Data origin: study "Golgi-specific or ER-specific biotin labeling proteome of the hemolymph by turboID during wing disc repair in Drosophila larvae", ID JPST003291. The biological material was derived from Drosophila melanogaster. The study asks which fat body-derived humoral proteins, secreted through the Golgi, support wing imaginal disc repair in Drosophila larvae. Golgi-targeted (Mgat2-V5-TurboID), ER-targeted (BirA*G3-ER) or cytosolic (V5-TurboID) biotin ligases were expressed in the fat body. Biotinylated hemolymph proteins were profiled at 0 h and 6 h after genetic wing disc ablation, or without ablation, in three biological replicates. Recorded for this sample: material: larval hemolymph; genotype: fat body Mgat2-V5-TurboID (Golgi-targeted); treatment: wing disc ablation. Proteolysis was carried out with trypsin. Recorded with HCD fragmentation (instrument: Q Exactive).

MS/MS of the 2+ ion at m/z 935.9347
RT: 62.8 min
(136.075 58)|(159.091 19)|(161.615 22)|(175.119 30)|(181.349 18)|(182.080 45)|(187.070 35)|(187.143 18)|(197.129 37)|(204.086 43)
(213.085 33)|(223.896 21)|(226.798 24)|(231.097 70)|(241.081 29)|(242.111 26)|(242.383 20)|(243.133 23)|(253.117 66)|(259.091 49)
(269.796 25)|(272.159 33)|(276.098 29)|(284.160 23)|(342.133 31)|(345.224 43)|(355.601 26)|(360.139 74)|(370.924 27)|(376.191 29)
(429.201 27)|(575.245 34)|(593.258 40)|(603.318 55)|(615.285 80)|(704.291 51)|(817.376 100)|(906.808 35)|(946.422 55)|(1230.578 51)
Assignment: ADLEM(ox)QIESLTEELAY
How sure: strong, 90%
Mods: oxidation on M5
Elemental formula: C80H127N17O32S
Precursor error: -0.3 ppm
Explained intensity: 38%
Cleavages seen: 7 of 15
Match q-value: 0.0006
Protein: Keratin, type I cytoskeletal 10 (KRT10, P13645)
Residues: 267-282
Order not fixed by the main ion series: A1-D2, L3-E4, M5-Q6, S9-L14
Fragment matches:
(136.075 58) imm(Y)|(159.091 19) ?|(161.615 22) ?|(175.119 30) ?|(181.349 18) ?|(182.080 45) y1|(187.070 35) b2|(187.143 18) ?|(197.129 37) ?|(204.086 43) ?
(213.085 33) ?|(223.896 21) ?|(226.798 24) ?|(231.097 70) ?|(241.081 29) ?|(242.111 26) ?|(242.383 20) ?|(243.133 23) ?|(253.117 66) y2|(259.091 49) ?
(269.796 25) ?|(272.159 33) a3|(276.098 29) ?|(284.160 23) ?|(342.133 31) ?|(345.224 43) ?|(355.601 26) ?|(360.139 74) TEE internal|(370.924 27) ?|(376.191 29) ?
(429.201 27) b4|(575.245 34) ?|(593.258 40) ?|(603.318 55) ?|(615.285 80) ?|(704.291 51) b6|(817.376 100) b7|(906.808 35) ?|(946.422 55) b8|(1230.578 51) b11-NH3